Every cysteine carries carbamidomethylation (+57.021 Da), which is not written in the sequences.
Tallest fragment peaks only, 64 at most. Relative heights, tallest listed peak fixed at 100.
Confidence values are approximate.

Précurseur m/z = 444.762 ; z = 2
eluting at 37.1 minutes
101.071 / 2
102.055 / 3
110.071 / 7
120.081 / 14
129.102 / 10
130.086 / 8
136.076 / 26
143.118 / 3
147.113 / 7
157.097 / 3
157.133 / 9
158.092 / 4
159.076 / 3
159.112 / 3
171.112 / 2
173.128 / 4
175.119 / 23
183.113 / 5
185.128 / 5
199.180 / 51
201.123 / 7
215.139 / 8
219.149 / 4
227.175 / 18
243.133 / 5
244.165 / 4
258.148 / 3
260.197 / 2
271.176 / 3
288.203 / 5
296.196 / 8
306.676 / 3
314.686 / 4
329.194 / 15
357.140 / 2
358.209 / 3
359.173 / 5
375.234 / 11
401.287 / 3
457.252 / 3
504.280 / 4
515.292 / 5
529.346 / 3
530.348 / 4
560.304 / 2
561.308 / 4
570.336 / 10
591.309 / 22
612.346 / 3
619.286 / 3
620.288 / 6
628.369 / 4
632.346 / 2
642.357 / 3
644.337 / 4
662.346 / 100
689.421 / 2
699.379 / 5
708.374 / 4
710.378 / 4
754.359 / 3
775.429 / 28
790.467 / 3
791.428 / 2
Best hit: ILASESIR (confident, 99%)
Calculated monoisotopic mass: 887.5076 Da | Intensity explained: 58% | Cleavages seen: 7 of 7 | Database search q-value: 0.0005 | Neutral mass: 887.509 Da
What each peak is: 102.055: E immonium, 157.133: internal LA-CO, 158.092: y1-NH3, 159.076: internal AS, 173.128: internal SI-CO, 175.119: y1, 183.113: internal SI-H2O, 185.128: internal LA, 199.180: a2, 201.123: internal SI, 227.175: b2, 271.176: y2-NH3, 288.203: y2, 358.209: y3-NH3, 375.234: y3, 504.280: y4, 591.309: y5, 644.337: y6-H2O, 662.346: y6, 775.429: y7

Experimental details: The sample comes from Homo sapiens. The sample: strain: VCaP; material: prostate cancer cell line. Proteins were proteolysed with trypsin. Spectra were recorded on Q Exactive Plus using HCD fragmentation.